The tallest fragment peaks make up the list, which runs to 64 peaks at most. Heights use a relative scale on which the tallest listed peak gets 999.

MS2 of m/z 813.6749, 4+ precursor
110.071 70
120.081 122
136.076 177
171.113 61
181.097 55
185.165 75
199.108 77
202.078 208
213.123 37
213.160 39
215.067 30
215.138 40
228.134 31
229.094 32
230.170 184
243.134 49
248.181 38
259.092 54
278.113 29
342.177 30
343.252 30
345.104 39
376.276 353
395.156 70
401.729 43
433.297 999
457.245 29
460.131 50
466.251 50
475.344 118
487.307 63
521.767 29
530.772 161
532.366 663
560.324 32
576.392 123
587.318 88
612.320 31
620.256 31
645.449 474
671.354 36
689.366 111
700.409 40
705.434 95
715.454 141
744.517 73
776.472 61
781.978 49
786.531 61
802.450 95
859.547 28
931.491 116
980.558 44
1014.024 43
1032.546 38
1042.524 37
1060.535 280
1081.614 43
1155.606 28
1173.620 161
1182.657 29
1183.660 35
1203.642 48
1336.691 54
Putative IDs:
1. EK[+229.1629]SDLEEIYNGSLNNLDDNDVLVGK[+229.1629] [99%]
Modified residues: a TMT 6/10/11-plex tag on K2 and a TMT 6/10/11-plex tag on K25 | Molecular formula: C134[13C]8H229N33[15N]2O51 | Theoretical neutral mass: 3250.6611 Da | Precursor error: +2.9 ppm | Share of listed intensity explained: 74% | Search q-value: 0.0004 | Neutral mass: 3250.670 Da
Explained peaks:
* 136.076 = imm(Y)
* 185.165 = VL-CO internal
* 213.160 = VL internal
* 215.138 = LE-CO internal
* 228.134 = LN internal
* 229.094 = NN internal
* 230.170 = intact tag
* 243.134 = LE internal
* 259.092 = EE internal
* 278.113 = YN internal
* 342.177 = LNN internal
* 345.104 = DDN internal
* 376.276 = y1
* 401.729 = b5++
* 433.297 = y2
* 457.245 = b6-H2O++
* 460.131 = DDND internal
* 466.251 = b6++
* 487.307 = b2
* 521.767 = b7-H2O++
* 530.772 = b7++
* 532.366 = y3
* 560.324 = K[+229.1629]SD internal
* 587.318 = b8++
* 645.449 = y4
* 671.354 = b4-H2O
* 689.366 = b4
* 744.517 = y5
* 802.450 = b5
* 859.547 = y6
* 931.491 = b6
* 1032.546 = a7
* 1042.524 = b7-H2O
* 1060.535 = b7
* 1155.606 = b8-H2O
* 1173.620 = b8
* 1203.642 = y9
* 1336.691 = b9

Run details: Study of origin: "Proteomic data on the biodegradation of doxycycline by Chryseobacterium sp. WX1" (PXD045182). The sample was prepared from Chryseobacterium sp. P567. Experimental condition: strain: WX1; material: cells; time: 24 h; medium: doxycycline degradation medium. The peptides result from digestion with trypsin. Instrument = Orbitrap Exploris 480; fragmentation = HCD.